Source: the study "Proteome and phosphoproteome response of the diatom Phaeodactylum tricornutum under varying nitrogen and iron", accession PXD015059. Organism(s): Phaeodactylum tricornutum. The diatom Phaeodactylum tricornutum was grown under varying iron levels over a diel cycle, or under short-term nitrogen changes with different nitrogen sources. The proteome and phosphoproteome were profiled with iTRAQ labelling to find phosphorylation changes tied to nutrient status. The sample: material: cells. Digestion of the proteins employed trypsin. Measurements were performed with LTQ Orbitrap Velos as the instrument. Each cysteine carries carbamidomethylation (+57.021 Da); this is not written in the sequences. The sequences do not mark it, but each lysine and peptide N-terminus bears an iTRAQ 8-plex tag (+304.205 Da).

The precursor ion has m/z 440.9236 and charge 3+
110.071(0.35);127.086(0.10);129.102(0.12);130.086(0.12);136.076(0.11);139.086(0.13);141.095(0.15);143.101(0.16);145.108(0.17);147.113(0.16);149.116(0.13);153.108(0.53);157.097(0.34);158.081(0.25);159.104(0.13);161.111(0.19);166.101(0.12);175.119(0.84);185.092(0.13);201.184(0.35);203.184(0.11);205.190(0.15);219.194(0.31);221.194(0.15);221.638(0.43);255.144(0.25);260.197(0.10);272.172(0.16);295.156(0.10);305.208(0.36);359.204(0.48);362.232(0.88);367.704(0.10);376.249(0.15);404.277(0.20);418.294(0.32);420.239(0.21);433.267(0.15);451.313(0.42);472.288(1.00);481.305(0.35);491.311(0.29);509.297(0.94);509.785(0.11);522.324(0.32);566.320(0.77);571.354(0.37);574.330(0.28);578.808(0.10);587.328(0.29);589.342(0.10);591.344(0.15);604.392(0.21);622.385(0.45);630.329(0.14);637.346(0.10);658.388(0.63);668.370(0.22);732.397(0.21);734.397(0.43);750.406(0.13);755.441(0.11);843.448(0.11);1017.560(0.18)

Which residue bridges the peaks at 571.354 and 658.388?
The residue matching the gap of 87.034 is serine (S), residue mass 87.032.

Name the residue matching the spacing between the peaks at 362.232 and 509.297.
Measured gap 147.065 versus residue mass 147.068: a match to phenylalanine (F).

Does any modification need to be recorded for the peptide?
No, nothing to report.

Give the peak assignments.
mz,ion
157.097,internal PS-CO
175.119,y1
185.092,internal PS
255.144,y2-NH3
272.172,y2
359.204,y3
362.232,b1
472.288,y4
481.305,a2
509.297,b2
566.320,b3
571.354,y5
658.388,y6
732.397,b5-H2O
750.406,b5
755.441,y7

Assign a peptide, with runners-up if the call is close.
GFGPSVISPR [99%]